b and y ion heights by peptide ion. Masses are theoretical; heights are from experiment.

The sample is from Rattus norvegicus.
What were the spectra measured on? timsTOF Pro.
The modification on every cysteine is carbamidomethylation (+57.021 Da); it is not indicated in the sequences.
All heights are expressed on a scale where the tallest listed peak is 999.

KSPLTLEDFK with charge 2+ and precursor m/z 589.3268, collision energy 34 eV
(294.181 | 999) = y2
(409.208 | 522) = y3
(538.251 | 666) = y4
(651.335 | 688) = y5
(752.383 | 555) = y6
(865.467 | 666) = y7
(884.472 | 621) = b8
(962.519 | 500) = y8
(1049.551 | 588) = y9

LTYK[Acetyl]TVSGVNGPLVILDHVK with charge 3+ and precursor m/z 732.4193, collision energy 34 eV
(306.179 | 340) = y5^2
(383.240 | 216) = y3
(468.797 | 540) = y8^2
(517.324 | 707) = y9^2
(545.835 | 367) = y10^2
(548.308 | 464) = b4
(553.298 | 427) = b10^2
(581.809 | 135) = b11^2
(602.856 | 999) = y11^2
(611.351 | 502) = y5
(649.356 | 238) = b5
(652.390 | 497) = y12^2
(680.901 | 410) = y13^2
(686.877 | 632) = b13^2
(724.417 | 448) = y14^2
(724.435 | 816) = y6
(736.411 | 437) = b14^2
(748.424 | 330) = b6
(773.951 | 308) = y15^2
(823.504 | 292) = y7
(824.475 | 491) = y16^2
(835.456 | 151) = b7
(892.477 | 383) = b8
(909.528 | 394) = y17^2
(936.588 | 367) = y8
(991.060 | 491) = y18^2
(991.546 | 383) = b9
(1033.641 | 167) = y9
(1041.583 | 286) = y19^2
(1090.662 | 265) = y10
(1162.610 | 330) = b11
(1204.705 | 335) = y11
(1303.773 | 383) = y12
(1447.827 | 49) = y14

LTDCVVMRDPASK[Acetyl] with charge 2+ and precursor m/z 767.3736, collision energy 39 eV
(276.155 | 344) = y2
(444.245 | 271) = y4
(490.197 | 377) = b4
(559.272 | 509) = y5
(589.265 | 410) = b5
(715.373 | 218) = y6
(819.374 | 503) = b7
(846.414 | 205) = y7
(945.482 | 999) = y8
(1044.551 | 384) = y9
(1090.502 | 146) = b9
(1258.592 | 324) = b11
(1319.608 | 152) = y11
(1345.624 | 324) = b12

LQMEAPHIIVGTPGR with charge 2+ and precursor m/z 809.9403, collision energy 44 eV
(242.150 | 70) = b2
(329.193 | 209) = y3
(373.190 | 204) = b3
(430.241 | 237) = y4
(487.262 | 436) = y5
(502.233 | 475) = b4
(573.270 | 250) = b5
(586.331 | 999) = y6
(670.323 | 52) = b6
(699.415 | 571) = y7
(807.382 | 152) = b7
(812.499 | 225) = y8
(920.466 | 196) = b8
(949.558 | 111) = y9
(1033.550 | 28) = b9
(1046.611 | 640) = y10
(1117.648 | 155) = y11
(1132.618 | 204) = b10
(1246.690 | 201) = y12
(1290.688 | 139) = b12
(1377.731 | 80) = y13

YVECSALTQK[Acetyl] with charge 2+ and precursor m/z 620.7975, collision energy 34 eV
(263.139 | 579) = b2
(317.182 | 731) = y2
(392.182 | 427) = b3
(418.230 | 999) = y3
(531.314 | 326) = y4
(552.212 | 854) = b4
(602.351 | 514) = y5
(639.244 | 666) = b5
(689.383 | 268) = y6
(710.281 | 326) = b6
(823.365 | 275) = b7
(849.413 | 528) = y7
(924.413 | 290) = b8
(978.456 | 463) = y8
(1052.472 | 311) = b9
(1077.525 | 427) = y9

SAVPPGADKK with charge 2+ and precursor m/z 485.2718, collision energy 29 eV
(258.145 | 253) = b3
(275.208 | 63) = y2
(355.198 | 121) = b4
(390.235 | 85) = y3
(461.272 | 96) = y4
(518.293 | 137) = y5
(580.309 | 60) = b7
(615.346 | 121) = y6
(695.336 | 70) = b8
(712.399 | 999) = y7
(811.467 | 81) = y8

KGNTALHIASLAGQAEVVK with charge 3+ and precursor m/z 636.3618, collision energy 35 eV
(345.250 | 480) = y3
(361.701 | 935) = b7^2
(418.243 | 855) = b8^2
(453.761 | 807) = b9^2
(472.251 | 352) = b5
(497.277 | 775) = b10^2
(545.329 | 480) = y5
(553.819 | 687) = b11^2
(585.336 | 703) = b6
(617.849 | 639) = b13^2
(661.875 | 567) = y13^2
(673.388 | 296) = y6
(681.878 | 831) = b14^2
(717.397 | 631) = b15^2
(722.394 | 703) = b7
(730.409 | 895) = y7
(781.918 | 655) = b16^2
(801.446 | 999) = y8
(861.481 | 424) = y17^2
(889.992 | 551) = y18^2
(906.516 | 536) = b9
(914.531 | 424) = y9
(1001.563 | 376) = y10
(1072.600 | 616) = y11

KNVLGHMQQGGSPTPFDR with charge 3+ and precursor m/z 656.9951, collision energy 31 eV
(325.193 | 436) = b6^2
(455.298 | 263) = b4
(518.771 | 636) = b9^2
(534.267 | 563) = y4
(547.282 | 754) = b10^2
(619.309 | 999) = b12^2
(635.315 | 672) = y5
(649.378 | 572) = b6
(660.804 | 590) = y12^2
(729.333 | 536) = y13^2
(732.367 | 509) = y6
(780.419 | 200) = b7
(814.386 | 445) = y15^2
(819.400 | 82) = y7
(863.920 | 472) = y16^2
(876.421 | 327) = y8
(908.477 | 191) = b8
(920.942 | 654) = y17^2
(933.442 | 281) = y9
(1061.501 | 572) = y10
(1189.560 | 345) = y11

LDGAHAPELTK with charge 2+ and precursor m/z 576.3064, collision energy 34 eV
(229.118 | 139) = b2
(248.160 | 677) = y2
(286.140 | 166) = b3
(357.177 | 240) = b4
(361.245 | 480) = y3
(490.287 | 153) = y4
(494.236 | 399) = b5
(565.273 | 982) = b6
(587.340 | 679) = y5
(658.377 | 999) = y6
(662.326 | 150) = b7
(791.368 | 699) = b8
(795.436 | 448) = y7
(866.473 | 38) = y8
(904.452 | 240) = b9
(923.495 | 199) = y9
(1005.500 | 117) = b10
(1038.521 | 322) = y10

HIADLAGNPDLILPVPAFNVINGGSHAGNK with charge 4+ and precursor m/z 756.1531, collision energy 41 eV
(318.177 | 268) = y3
(339.682 | 689) = b7^2
(389.214 | 239) = y4
(396.704 | 252) = b8^2
(437.214 | 210) = b4
(445.230 | 369) = b9^2
(526.273 | 255) = y5
(550.298 | 194) = b5
(559.285 | 330) = b11^2
(613.305 | 291) = y6
(615.828 | 301) = b12^2
(621.336 | 268) = b6
(657.831 | 217) = y13^2
(670.327 | 401) = y7
(678.357 | 262) = b7
(727.348 | 333) = y8
(741.876 | 840) = y15^2
(791.410 | 275) = y16^2
(792.400 | 999) = b8
(839.937 | 343) = y17^2
(841.391 | 191) = y9
(889.453 | 32) = b9
(896.479 | 142) = y18^2
(954.475 | 372) = y10
(1053.544 | 78) = y11
(1117.564 | 129) = b11
(1167.587 | 404) = y12
(1230.648 | 133) = b12
(1314.655 | 165) = y13
(1343.732 | 81) = b13
(1482.745 | 149) = y15
(1581.813 | 162) = y16

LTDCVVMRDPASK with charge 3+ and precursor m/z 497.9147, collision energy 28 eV
(305.182 | 615) = y3
(402.235 | 695) = y4
(452.239 | 767) = y8^2
(501.774 | 377) = y9^2
(581.789 | 999) = y10^2
(639.302 | 622) = y11^2
(673.363 | 397) = y6
(689.826 | 867) = y12^2
(804.403 | 357) = y7
(903.472 | 331) = y8
(1002.540 | 318) = y9

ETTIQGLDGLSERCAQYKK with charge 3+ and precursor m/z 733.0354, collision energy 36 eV
(231.098 | 236) = b2
(332.145 | 259) = b3
(445.229 | 418) = b4
(573.288 | 177) = b5
(585.290 | 377) = y9^2
(670.343 | 245) = y11^2
(727.856 | 436) = y12^2
(784.398 | 368) = y13^2
(812.909 | 999) = y14^2
(876.939 | 640) = y15^2
(933.481 | 413) = y16^2
(953.499 | 354) = y7
(984.004 | 322) = y17^2
(1034.528 | 223) = y18^2
(1082.541 | 322) = y8